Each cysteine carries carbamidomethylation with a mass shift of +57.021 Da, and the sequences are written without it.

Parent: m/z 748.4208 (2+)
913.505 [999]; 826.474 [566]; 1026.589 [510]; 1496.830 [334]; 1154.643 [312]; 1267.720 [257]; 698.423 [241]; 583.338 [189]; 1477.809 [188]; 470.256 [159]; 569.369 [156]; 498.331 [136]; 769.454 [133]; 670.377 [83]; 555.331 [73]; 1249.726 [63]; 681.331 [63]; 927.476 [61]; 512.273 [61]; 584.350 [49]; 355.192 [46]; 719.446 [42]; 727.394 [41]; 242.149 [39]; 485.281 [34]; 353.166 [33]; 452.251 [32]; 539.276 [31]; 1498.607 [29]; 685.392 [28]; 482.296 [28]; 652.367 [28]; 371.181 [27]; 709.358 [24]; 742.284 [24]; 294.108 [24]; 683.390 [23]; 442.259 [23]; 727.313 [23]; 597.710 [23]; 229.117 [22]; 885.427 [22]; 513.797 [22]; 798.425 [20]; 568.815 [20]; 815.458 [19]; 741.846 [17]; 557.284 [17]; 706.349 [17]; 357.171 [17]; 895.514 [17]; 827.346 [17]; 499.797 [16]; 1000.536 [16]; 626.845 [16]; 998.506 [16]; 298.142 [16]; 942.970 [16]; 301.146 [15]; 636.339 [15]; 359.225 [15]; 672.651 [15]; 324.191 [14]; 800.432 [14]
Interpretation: VEIQLSGAEAPLLR
Confidence: 0.99
Precursor error: -9.0 ppm | Share of listed intensity explained: 73% | Bond coverage: 9 of 13 | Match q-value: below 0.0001 | From protein: Ribosomal protein L9 domain-containing protein (PDIGIT_LOCUS13136, A0A9W4UQ06) | Residues: 256-269 | Protein's organism: Periconia digitata | Order taken from the database: V1-E2, P11-R14
Interpreted peaks:
y_4	498.331
y_5	569.369
y_6	698.423
y_7	769.454
y_8	826.474
y_9	913.505
y_10	1026.589
y_10++	513.797
y_11	1154.643
y_12	1267.720
b_2	229.117
b_4	470.256
b_5	583.338
b_6	670.377
b_7	727.394
b_8	798.425
b_9	927.476
b_10	998.506
y_11-H2O++	568.815
y_12-H2O	1249.726
b_3-H2O	324.191
b_4-H2O	452.251
b_6-H2O	652.367
internal IQ	242.149

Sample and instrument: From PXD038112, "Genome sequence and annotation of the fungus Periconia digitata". The sample material stems from Periconia digitata. Enzyme: trypsin. Spectrometer: timsTOF Pro.